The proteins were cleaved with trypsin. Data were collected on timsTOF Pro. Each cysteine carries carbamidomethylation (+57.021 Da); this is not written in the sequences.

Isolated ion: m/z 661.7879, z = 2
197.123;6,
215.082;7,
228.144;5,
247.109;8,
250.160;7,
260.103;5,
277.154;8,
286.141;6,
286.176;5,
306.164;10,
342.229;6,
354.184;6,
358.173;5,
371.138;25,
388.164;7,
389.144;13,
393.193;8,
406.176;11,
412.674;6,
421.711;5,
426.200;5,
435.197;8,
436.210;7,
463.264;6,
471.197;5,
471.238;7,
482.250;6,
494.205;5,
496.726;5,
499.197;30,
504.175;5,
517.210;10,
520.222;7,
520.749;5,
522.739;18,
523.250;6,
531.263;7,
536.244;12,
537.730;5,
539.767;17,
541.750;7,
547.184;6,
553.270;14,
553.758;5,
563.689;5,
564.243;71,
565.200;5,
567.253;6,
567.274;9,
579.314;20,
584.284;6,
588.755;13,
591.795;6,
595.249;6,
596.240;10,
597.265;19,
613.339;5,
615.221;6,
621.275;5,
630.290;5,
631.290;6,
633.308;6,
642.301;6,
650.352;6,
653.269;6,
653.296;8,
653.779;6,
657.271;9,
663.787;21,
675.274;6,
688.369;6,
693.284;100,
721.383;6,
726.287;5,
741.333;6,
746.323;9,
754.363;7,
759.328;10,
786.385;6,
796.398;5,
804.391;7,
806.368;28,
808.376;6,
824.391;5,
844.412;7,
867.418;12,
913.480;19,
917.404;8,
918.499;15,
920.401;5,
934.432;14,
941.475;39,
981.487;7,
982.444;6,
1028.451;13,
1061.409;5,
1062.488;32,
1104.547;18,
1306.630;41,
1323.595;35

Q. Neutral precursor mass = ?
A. The expression (m/z − 1.00728) × 2 evaluates to 1321.561 Da.

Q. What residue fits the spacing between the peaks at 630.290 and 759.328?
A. It works out to 129.038, which fits glutamate (E) (residue mass 129.043).

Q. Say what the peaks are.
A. y2 +MR at 306.164 | y3 +E at 435.197 | y4 +E at 564.243 | y5 +E at 693.284 | y6 +I at 806.368 | y7 +Q at 934.432 | y8 +Q at 1062.488 | y9 2+ +M at 597.265 | b3 +EMQ at 389.144 | b4 +Q at 517.210 | b5 +I at 630.290 | b6 +E at 759.328 | y5-H2O at 675.274 | y7-NH3 at 917.404 | y8-H2O 2+ at 522.739 | y9-NH3 2+ at 588.755 | b3-H2O at 371.138 | b4-H2O at 499.197 | b6-H2O at 741.333 | parent-NH3 2+ at 653.269 | internal-MQQ at 388.164

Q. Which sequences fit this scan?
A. EMQQIEEEMR
Probability: 0.99
Other candidates: none